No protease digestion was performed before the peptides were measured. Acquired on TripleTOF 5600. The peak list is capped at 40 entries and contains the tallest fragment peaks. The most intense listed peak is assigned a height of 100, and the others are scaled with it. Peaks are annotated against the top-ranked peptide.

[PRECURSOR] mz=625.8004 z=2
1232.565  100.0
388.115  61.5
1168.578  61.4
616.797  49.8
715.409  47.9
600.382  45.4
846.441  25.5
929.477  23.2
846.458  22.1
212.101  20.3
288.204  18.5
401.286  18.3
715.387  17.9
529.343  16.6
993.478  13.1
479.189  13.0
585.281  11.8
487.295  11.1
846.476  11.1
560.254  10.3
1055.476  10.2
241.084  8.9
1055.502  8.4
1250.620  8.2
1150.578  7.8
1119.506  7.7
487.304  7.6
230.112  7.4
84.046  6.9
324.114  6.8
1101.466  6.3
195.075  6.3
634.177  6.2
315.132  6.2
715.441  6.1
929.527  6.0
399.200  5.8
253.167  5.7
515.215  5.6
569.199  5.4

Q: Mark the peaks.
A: 288.20 [y2 +RL], 401.29 [y3 +L], 529.34 [y4 +Q], 600.38 [y5 +A], 715.41 [y6 +D], 846.46 [y7 +M], 993.48 [y8 +M(ox)], 1119.51 [b9], 560.25 [b9^2], 241.08 [b2-NH3], 388.12 [b3-NH3], 634.18 [b5-NH3], 1101.47 [b9-H2O], 230.11 [a2], 616.80 [prec-H2O^2], 315.13 [internal-DAQ]

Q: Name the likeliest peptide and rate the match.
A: QEM(ox)MDAQLRL (confidence 0.99)

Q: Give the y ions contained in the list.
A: y2, y3, y4, y5, y6, y7 and y8.

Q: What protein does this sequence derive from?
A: NADH dehydrogenase [ubiquinone] 1 beta subcomplex subunit 7 (NDUFB7, P17568), residues 44 to 53.

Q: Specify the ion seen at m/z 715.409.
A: m/z 715.409 is due to y6, that is, the last 6 residues (DAQLRL), charge 1+.

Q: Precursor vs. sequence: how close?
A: Since the calculated m/z is 625.7970, the error works out to +5.4 ppm.